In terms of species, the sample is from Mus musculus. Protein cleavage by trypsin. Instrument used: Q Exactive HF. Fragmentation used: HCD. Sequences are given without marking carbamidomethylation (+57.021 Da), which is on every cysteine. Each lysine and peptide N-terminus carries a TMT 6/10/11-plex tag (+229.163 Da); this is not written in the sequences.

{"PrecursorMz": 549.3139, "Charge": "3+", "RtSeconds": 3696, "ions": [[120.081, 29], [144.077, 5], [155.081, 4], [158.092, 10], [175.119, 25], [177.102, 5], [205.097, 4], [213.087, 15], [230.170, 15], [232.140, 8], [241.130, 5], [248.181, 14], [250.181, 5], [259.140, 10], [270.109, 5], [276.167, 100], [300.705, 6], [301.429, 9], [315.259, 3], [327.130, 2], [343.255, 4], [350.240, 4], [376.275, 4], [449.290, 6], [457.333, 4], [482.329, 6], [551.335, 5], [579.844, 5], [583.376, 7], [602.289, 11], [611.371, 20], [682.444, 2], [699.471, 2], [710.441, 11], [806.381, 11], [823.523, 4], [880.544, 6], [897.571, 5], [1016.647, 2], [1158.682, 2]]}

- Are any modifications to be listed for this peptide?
  Negative.

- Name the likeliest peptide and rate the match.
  {"IREVLGFGGPDTR": 0.99}

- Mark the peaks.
  * 120.081 = immonium F
* 155.081 = GP internal
* 158.092 = y1-NH3
* 175.119 = y1
* 177.102 = GF-CO internal
* 205.097 = GF internal
* 213.087 = PD internal
* 230.170 = cleaved tag
* 250.181 = b2^2
* 259.140 = y2-NH3
* 270.109 = GPD internal
* 276.167 = y2
* 315.259 = a1
* 327.130 = GGPD internal
* 343.255 = b1
* 449.290 = b6^2
* 482.329 = b2-NH3
* 551.335 = b8^2
* 579.844 = b9^2
* 602.289 = y6
* 611.371 = b3-NH3
* 710.441 = b4-NH3
* 806.381 = y8
* 823.523 = b5-NH3
* 880.544 = b6-NH3
* 897.571 = b6
* 1158.682 = b9

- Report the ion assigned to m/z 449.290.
  The signal at m/z 449.290 is annotated b6^2: the first 6 residues (IREVLG), charge 2+.